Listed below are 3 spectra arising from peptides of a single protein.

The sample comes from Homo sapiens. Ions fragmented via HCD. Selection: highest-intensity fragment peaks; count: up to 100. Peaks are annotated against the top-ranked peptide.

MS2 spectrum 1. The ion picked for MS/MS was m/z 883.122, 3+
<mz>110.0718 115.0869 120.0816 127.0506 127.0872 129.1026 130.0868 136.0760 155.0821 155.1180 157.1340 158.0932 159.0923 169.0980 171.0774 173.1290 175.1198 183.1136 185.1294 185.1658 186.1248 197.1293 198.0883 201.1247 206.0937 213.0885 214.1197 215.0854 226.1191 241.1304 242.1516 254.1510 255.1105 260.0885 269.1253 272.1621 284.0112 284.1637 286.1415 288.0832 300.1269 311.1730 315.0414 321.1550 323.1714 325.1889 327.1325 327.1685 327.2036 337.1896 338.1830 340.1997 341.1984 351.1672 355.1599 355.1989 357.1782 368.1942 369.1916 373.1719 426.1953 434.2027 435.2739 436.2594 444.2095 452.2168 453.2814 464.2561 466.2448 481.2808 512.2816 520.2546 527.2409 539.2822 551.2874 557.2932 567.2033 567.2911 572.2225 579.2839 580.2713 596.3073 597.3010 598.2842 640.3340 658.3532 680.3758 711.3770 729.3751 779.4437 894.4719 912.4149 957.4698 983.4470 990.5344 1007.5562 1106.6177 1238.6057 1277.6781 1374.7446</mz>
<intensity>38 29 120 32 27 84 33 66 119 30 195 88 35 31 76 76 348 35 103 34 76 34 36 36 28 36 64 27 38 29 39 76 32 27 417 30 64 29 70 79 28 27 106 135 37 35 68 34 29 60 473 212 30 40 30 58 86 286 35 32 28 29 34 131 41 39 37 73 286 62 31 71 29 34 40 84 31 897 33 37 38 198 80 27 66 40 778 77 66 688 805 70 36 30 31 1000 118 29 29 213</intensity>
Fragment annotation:
* 1007.5562 = y_8+
* 567.2911 = y_4+
* 894.4719 = y_7+
* 680.3758 = y_5+
* 779.4437 = y_6+
* 338.1830 = y_2+
* 269.1253 = int. PGN
* 175.1198 = y_1+
* 368.1942 = int. PGNV
* 466.2448 = y_3+
* 1374.7446 = y_12+
* 596.3073 = int. PGNVLD
* 157.1340 = a_2+
* 321.1550 = y_2-NH3+
* 155.0821 = int. PG
* 1106.6177 = y_9+
* 185.1294 = b_2+
* 158.0932 = y_1-NH3+
* 357.1782 = b_4+
* 557.2932 = b_6+
* 711.3770 = b_8-H2O+
* 186.1248 = int. NV-CO
* 173.1290 = int. SL-CO
* 286.1415 = int. LGD
* 136.0760 = Y immonium
* 640.3340 = b_7-H2O+
* 729.3751 = b_8+
* 214.1197 = int. NV
* 481.2808 = int. PGNVL
* 444.2095 = b_5+
* 242.1516 = b_3+
* 957.4698 = b_11+
* 201.1247 = int. SL
* 183.1136 = int. SL-H2O
* 539.2822 = b_6-H2O+
* 373.1719 = int. LGDS
* 990.5344 = y_8-NH3+
* 1277.6781 = y_11+
* 327.2036 = int. NVL
* 426.1953 = b_5-H2O+
* 260.0885 = int. GDS
* 127.0872 = int. PG-CO
Candidate peptides:
1. ALGDSLTAGNGAGSTPGNVLDVLTQYR: almost certain

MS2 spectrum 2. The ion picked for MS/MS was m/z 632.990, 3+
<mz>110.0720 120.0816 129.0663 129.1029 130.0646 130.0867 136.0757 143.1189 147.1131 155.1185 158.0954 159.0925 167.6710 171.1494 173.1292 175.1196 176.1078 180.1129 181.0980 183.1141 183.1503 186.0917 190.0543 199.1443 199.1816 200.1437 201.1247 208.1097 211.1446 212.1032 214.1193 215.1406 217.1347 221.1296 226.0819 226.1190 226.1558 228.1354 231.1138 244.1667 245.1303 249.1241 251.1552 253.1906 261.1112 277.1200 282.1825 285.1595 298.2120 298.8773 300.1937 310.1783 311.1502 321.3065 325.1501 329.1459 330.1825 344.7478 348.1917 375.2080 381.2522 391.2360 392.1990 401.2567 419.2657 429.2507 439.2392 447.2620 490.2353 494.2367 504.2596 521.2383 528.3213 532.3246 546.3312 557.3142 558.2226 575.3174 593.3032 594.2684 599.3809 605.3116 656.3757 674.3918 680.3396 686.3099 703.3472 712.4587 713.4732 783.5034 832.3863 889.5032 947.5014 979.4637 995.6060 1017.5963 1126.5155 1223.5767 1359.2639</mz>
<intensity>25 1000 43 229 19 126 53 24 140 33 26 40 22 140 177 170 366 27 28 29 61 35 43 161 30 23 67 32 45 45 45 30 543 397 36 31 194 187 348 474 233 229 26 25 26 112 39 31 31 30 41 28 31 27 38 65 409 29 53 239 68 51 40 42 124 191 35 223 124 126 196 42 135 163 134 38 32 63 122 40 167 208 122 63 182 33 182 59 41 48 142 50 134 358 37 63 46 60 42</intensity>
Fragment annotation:
* 120.0816 = F immonium
* 217.1347 = int. PF-CO
* 244.1667 = y_2+
* 330.1825 = b_3-H2O+
* 221.1296 = a_2+
* 979.4637 = y_8+
* 231.1138 = b_2-H2O+
* 375.2080 = y_3+
* 245.1303 = int. PF
* 129.1029 = y_1-H2O+
* 249.1241 = b_2+
* 447.2620 = b_4+
* 226.1558 = y_2-H2O+
* 429.2507 = b_4-H2O+
* 228.1354 = int. VQ
* 703.3472 = y_6+
* 173.1292 = int. TV-CO
* 199.1443 = int. VV
* 832.3863 = y_7+
* 147.1131 = y_1+
* 171.1494 = int. VV-CO
* 528.3213 = b_5-H2O+
* 546.3312 = b_5+
* 130.0867 = y_1-NH3+
* 490.2353 = y_4+
* 419.2657 = a_4+
* 656.3757 = b_6-H2O+
* 277.1200 = int. FE
* 201.1247 = int. TV
* 329.1459 = int. NVD
* 674.3918 = b_6+
* 1223.5767 = y_10+
* 348.1917 = b_3+
* 214.1193 = int. NV
* 521.2383 = int. PFFE
* 300.1937 = int. TVV
* 392.1990 = int. PFF
* 282.1825 = int. TVV-H2O
* 298.2120 = int. VVV
* 226.1190 = int. QP
* 183.1141 = int. TV-H2O
Candidate peptides:
1. FTVVVQPFFENVDMPK: almost certain

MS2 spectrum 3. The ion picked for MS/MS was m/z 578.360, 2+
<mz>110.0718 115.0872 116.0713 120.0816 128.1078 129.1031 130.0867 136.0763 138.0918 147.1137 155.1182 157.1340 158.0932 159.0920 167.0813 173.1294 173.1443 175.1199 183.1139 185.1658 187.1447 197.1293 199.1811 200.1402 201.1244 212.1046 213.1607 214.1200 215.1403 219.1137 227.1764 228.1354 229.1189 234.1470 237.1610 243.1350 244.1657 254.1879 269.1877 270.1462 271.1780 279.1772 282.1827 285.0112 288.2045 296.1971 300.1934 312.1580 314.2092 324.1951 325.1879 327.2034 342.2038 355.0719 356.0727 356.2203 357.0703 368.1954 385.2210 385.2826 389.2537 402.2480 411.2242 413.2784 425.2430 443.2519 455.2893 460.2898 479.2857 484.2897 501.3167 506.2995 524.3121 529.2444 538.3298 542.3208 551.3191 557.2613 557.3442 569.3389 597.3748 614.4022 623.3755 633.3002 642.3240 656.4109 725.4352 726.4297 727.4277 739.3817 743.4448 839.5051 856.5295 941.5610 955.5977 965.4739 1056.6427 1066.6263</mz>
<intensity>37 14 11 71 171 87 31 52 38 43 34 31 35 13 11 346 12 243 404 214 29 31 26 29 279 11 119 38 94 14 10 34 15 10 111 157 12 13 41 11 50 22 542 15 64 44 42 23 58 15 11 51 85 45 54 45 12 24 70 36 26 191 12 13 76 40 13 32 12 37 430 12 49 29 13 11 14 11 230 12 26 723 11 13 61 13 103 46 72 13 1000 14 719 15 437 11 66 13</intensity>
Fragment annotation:
* 743.4448 = y_6+
* 614.4022 = y_5+
* 856.5295 = y_7+
* 282.1827 = b_3-H2O+
* 955.5977 = y_8+
* 501.3167 = y_4+
* 183.1139 = b_2-H2O+
* 173.1294 = a_2+
* 201.1244 = b_2+
* 175.1199 = y_1+
* 185.1658 = int. VL-CO
* 402.2480 = y_3+
* 243.1350 = int. LE
* 213.1607 = int. VL
* 725.4352 = y_6-H2O+
* 215.1403 = int. LE-CO
* 342.2038 = int. VLE
* 385.2210 = y_3-NH3+
* 1056.6427 = y_9+
* 288.2045 = y_2+
* 314.2092 = int. TVL
* 327.2034 = int. IVN
* 271.1780 = y_2-NH3+
* 524.3121 = b_5-H2O+
* 356.2203 = int. LEI
* 296.1971 = int. TVL-H2O
* 300.1934 = b_3+
* 443.2519 = int. TVLE
* 214.1200 = int. VN
* 484.2897 = y_4-NH3+
* 385.2826 = a_4+
* 158.0932 = y_1-NH3+
* 228.1354 = int. NL
* 200.1402 = int. NL-CO
* 597.3748 = y_5-NH3+
* 324.1951 = int. VLE-H2O
* 839.5051 = y_7-NH3+
* 413.2784 = b_4+
* 455.2893 = int. VLEI
* 542.3208 = b_5+
Candidate peptides:
1. VTVLEIVNLR: almost certain

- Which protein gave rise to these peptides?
  Phospholipase B1, membrane-associated (PLB1, Q6P1J6).

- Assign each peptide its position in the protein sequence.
  ALGDSLTAGNGAGSTPGNVLDVLTQYR (396-422), VTVLEIVNLR (553-562), FTVVVQPFFENVDMPK (623-638).

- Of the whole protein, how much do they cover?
  Covered: 53 of 1458 residues = 4%.